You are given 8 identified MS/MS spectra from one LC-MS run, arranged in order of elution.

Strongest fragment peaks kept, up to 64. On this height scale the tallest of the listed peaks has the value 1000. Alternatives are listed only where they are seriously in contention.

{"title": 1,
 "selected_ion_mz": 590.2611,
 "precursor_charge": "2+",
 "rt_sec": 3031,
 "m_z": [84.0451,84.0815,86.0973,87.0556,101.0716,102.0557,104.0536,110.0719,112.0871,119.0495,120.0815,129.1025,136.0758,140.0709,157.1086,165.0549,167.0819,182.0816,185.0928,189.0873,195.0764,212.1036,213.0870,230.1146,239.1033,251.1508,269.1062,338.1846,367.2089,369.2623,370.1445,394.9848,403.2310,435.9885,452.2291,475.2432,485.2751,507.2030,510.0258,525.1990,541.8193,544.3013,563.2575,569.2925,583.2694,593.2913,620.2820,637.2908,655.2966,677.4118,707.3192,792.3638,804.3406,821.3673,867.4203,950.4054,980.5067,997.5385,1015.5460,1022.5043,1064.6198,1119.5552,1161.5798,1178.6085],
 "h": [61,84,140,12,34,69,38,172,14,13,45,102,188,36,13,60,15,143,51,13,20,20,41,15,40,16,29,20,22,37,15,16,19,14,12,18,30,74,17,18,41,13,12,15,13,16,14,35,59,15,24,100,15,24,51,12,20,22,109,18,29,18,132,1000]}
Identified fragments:
| m/z | ion |
|---|---|
| 84.0451 | imm(E-H2O) |
| 86.0973 | imm(L/I) |
| 87.0556 | imm(N) |
| 101.0716 | a1 |
| 102.0557 | imm(E) |
| 104.0536 | imm(M) |
| 110.0719 | imm(H) |
| 136.0758 | imm(Y) |
| 182.0816 | y1 |
| 212.1036 | b2-H2O |
| 213.0870 | b2-NH3 |
| 230.1146 | b2 |
| 239.1033 | y2 |
| 338.1846 | int. SLH |
| 370.1445 | y3 |
| 452.2291 | int. NSLH |
| 507.2030 | y4 |
| 620.2820 | y5 |
| 707.3192 | y6 |
| 792.3638 | b7-H2O |
| 804.3406 | y7-NH3 |
| 821.3673 | y7 |
| 950.4054 | y8 |
Shortlist: {"QTENSLHMGY": 0.99}
Calculated monoisotopic mass: 1178.5026 Da; Intensity explained: 36%

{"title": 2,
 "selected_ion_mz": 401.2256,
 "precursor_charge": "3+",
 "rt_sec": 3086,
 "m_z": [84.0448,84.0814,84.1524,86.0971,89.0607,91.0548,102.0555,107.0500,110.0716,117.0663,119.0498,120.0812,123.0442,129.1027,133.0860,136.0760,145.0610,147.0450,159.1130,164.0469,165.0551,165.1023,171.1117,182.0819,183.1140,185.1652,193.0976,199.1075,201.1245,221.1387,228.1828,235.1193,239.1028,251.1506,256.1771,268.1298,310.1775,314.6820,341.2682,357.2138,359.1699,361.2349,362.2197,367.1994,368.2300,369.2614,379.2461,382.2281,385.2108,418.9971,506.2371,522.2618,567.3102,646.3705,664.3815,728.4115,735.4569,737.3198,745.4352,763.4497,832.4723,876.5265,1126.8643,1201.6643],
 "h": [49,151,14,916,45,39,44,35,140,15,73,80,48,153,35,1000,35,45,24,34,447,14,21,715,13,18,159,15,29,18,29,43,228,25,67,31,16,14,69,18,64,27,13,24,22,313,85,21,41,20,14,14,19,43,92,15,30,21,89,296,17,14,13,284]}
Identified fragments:
| m/z | ion |
|---|---|
| 84.0814 | imm(K-NH3) |
| 86.0971 | imm(L/I) |
| 110.0716 | imm(H) |
| 117.0663 | int. SG-CO |
| 136.0760 | imm(Y) |
| 145.0610 | int. SG |
| 171.1117 | int. PT-CO |
| 182.0819 | y1 |
| 183.1140 | int. IS-H2O |
| 199.1075 | int. PT |
| 201.1245 | int. IS |
| 235.1193 | int. HP |
| 239.1028 | y2 |
| 251.1506 | int. IH |
| 357.2138 | int. VISG |
| 361.2349 | b3-H2O |
| 362.2197 | b3-NH3 |
| 379.2461 | b3 |
| 382.2281 | b7^2 |
| 385.2108 | int. PTSV |
| 646.3705 | b6-H2O |
| 664.3815 | b6 |
| 735.4569 | a7 |
| 745.4352 | b7-H2O |
| 763.4497 | b7 |
| 876.5265 | b8 |
| 1201.6643 | prec |
Shortlist: {"KIHPTSVISGY": 0.99}
Calculated monoisotopic mass: 1200.6503 Da; Intensity explained: 67%

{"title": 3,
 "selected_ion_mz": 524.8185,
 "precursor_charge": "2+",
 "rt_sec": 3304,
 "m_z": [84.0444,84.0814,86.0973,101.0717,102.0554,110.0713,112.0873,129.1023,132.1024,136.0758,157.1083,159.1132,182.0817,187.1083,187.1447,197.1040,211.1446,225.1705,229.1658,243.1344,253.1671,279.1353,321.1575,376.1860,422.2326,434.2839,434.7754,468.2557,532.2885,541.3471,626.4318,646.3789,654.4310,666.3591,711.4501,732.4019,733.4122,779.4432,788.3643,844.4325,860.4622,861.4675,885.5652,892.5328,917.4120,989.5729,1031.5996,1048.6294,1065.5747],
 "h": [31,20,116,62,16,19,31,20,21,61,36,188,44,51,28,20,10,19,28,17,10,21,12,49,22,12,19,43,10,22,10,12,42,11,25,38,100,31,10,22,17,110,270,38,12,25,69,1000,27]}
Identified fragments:
| m/z | ion |
|---|---|
| 86.0973 | imm(L/I) |
| 112.0873 | imm(R-NH3) |
| 136.0758 | imm(Y) |
| 182.0817 | y1 |
| 253.1671 | b2-NH3 |
| 321.1575 | y2-NH3 |
| 434.2839 | b8^2 |
| 541.3471 | b5 |
| 654.4310 | b6 |
| 666.3591 | y6 |
| 711.4501 | b7 |
| 779.4432 | y7 |
| 892.5328 | y8 |
| 1048.6294 | prec |
Shortlist: {"RLLTGIGRY": 0.90}
Calculated monoisotopic mass: 1047.6189 Da; Intensity explained: 50%
Probable second peptide in the scan: SVQSIRPPY [z=2] - b2 187.1083, y2 279.1353, y3 376.1860, y4 532.2885, y6 732.4019, y7 860.4622

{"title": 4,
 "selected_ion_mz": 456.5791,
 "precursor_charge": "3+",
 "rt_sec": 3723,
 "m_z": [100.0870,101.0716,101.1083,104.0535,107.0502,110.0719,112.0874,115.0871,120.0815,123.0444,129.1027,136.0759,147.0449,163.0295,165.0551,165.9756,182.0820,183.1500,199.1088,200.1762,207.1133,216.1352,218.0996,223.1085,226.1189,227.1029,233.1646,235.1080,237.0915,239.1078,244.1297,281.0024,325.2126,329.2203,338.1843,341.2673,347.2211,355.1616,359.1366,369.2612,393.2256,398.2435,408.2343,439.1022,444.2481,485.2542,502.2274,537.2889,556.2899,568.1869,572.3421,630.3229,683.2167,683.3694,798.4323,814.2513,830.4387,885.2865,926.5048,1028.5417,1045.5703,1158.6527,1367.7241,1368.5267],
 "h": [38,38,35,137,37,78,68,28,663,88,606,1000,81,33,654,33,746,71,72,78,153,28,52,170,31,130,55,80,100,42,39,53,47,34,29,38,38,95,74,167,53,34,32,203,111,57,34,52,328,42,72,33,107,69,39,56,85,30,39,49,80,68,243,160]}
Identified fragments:
| m/z | ion |
|---|---|
| 101.0716 | imm(Q) |
| 101.1083 | a1 |
| 120.0815 | imm(F) |
| 136.0759 | imm(Y) |
| 182.0820 | y1 |
| 199.1088 | b2-NH3 |
| 216.1352 | b2 |
| 329.2203 | b3 |
| 355.1616 | int. PEQ |
| 444.2481 | b4 |
| 537.2889 | b9^2 |
| 572.3421 | b5 |
| 798.4323 | b7 |
| 926.5048 | b8 |
| 1367.7241 | prec |
Shortlist: {"KSLDKPEQFLY": 0.99}
Calculated monoisotopic mass: 1366.7133 Da; Intensity explained: 40%

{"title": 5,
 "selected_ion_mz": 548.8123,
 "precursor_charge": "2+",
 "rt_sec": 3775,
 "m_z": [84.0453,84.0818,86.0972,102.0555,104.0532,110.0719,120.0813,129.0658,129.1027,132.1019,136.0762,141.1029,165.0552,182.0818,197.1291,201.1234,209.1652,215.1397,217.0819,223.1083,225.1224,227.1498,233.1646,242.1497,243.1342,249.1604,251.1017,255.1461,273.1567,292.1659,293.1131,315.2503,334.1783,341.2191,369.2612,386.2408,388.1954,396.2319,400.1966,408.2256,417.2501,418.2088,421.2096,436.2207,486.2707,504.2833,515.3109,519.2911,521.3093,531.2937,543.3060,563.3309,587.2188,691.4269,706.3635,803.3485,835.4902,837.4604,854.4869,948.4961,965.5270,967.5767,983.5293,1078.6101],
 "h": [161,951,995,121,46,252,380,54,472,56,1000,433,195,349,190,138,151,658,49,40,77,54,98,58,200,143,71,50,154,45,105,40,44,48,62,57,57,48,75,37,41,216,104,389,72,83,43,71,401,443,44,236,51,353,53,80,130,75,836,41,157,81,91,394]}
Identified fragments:
| m/z | ion |
|---|---|
| 84.0453 | imm(E-H2O) |
| 84.0818 | imm(K-NH3) |
| 86.0972 | imm(L/I) |
| 102.0555 | a1 |
| 120.0813 | imm(F) |
| 132.1019 | y1 |
| 136.0762 | imm(Y) |
| 215.1397 | a2 |
| 225.1224 | b2-H2O |
| 242.1497 | y2-H2O |
| 243.1342 | b2 |
| 292.1659 | int. YK |
| 563.3309 | y4 |
| 691.4269 | y5 |
| 837.4604 | b6 |
| 854.4869 | y6 |
| 948.4961 | b7-NH3 |
| 965.5270 | b7 |
| 967.5767 | y7 |
Shortlist: {"ELYKRFQL": 0.99}
Calculated monoisotopic mass: 1095.6077 Da; Intensity explained: 51%

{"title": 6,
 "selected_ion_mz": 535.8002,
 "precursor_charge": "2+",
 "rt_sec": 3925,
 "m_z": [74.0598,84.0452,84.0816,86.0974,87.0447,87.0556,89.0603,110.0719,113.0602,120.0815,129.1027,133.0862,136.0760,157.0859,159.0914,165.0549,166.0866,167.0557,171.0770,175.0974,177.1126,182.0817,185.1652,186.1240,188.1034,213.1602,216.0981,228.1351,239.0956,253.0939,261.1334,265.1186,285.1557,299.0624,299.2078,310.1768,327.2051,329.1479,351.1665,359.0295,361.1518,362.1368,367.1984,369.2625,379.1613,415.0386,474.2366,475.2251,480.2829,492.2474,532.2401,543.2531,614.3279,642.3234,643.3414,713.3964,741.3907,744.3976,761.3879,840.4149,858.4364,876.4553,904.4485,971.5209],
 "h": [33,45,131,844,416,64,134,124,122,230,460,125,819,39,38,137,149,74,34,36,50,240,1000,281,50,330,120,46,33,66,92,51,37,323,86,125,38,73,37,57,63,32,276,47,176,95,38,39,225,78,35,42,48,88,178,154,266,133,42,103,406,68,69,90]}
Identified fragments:
| m/z | ion |
|---|---|
| 74.0598 | imm(T) |
| 84.0816 | imm(K-NH3) |
| 86.0974 | imm(L/I) |
| 87.0556 | imm(N) |
| 136.0760 | imm(Y) |
| 182.0817 | y1 |
| 185.1652 | a2 |
| 186.1240 | int. GK |
| 188.1034 | int. NT-CO |
| 213.1602 | b2 |
| 216.0981 | int. NT |
| 228.1351 | int. LN |
| 265.1186 | int. TY |
| 299.2078 | a3 |
| 310.1768 | y2 |
| 327.2051 | b3 |
| 361.1518 | int. NTY-H2O |
| 367.1984 | y3 |
| 379.1613 | int. NTY |
| 480.2829 | y4 |
| 492.2474 | int. LNTY |
| 643.3414 | y5 |
| 744.3976 | y6 |
| 858.4364 | y7 |
| 971.5209 | y8 |
Shortlist: {"VLNTYLGKY": 0.99}
Calculated monoisotopic mass: 1069.5808 Da; Intensity explained: 59%

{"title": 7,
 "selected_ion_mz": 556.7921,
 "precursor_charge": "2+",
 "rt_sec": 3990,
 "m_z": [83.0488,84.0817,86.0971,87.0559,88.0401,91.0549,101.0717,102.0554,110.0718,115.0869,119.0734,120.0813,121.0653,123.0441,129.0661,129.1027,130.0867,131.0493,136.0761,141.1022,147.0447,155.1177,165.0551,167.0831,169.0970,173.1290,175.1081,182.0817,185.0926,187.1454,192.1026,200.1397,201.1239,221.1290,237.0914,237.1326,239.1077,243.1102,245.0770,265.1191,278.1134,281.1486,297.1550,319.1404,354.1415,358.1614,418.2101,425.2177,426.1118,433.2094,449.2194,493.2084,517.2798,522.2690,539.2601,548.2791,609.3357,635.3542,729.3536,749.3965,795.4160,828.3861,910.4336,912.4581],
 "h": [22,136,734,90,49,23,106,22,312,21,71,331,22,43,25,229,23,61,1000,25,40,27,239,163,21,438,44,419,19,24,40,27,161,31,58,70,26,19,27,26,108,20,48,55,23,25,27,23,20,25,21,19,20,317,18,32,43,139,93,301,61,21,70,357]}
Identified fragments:
| m/z | ion |
|---|---|
| 86.0971 | imm(L/I) |
| 87.0559 | imm(N) |
| 136.0761 | imm(Y) |
| 173.1290 | a2 |
| 182.0817 | y1 |
| 201.1239 | b2 |
| 278.1134 | int. YN |
| 425.2177 | y3 |
| 522.2690 | y4 |
| 548.2791 | prec-NH3^2 |
| 635.3542 | y5 |
| 749.3965 | y6 |
| 912.4581 | y7 |
Shortlist: {"SLYNLPRSY": 0.99}
Calculated monoisotopic mass: 1111.5662 Da; Intensity explained: 58%

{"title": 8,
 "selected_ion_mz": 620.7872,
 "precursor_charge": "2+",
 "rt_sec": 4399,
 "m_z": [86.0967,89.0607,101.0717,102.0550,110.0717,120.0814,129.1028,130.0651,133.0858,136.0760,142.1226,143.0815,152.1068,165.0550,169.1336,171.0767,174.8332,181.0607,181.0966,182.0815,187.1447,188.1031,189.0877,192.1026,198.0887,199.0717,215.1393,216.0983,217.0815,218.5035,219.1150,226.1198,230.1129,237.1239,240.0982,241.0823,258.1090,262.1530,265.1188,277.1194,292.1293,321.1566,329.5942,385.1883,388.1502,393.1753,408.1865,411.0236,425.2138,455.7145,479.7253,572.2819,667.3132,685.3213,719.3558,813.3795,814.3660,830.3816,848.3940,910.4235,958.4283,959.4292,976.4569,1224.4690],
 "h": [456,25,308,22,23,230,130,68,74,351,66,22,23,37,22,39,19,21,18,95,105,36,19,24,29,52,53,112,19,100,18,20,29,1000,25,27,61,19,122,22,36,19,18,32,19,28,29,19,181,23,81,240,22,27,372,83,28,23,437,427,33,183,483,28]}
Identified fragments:
| m/z | ion |
|---|---|
| 101.0717 | imm(Q) |
| 102.0550 | imm(E) |
| 120.0814 | imm(F) |
| 136.0760 | imm(Y) |
| 182.0815 | y1 |
| 230.1129 | int. QE-CO |
| 237.1239 | a2 |
| 240.0982 | int. QE-H2O |
| 258.1090 | int. QE |
| 265.1188 | b2 |
| 277.1194 | int. EF |
| 292.1293 | int. YQ |
| 321.1566 | y2-NH3 |
| 393.1753 | b3 |
| 408.1865 | y3-NH3 |
| 425.2138 | y3 |
| 479.7253 | y7-H2O^2 |
| 572.2819 | y4 |
| 719.3558 | y5 |
| 830.3816 | y6-H2O |
| 848.3940 | y6 |
| 958.4283 | y7-H2O |
| 959.4292 | y7-NH3 |
| 976.4569 | y7 |
Shortlist: {"TYQEFFSRY": 0.99}
Calculated monoisotopic mass: 1239.5560 Da; Intensity explained: 65%

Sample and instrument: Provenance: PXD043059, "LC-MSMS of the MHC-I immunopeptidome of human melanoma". Sample: Homo sapiens. Conditions of this sample: extract: MHC class I immunoprecipitated peptides. Enzyme field: none; sample not digested. Instrument: orbitrap.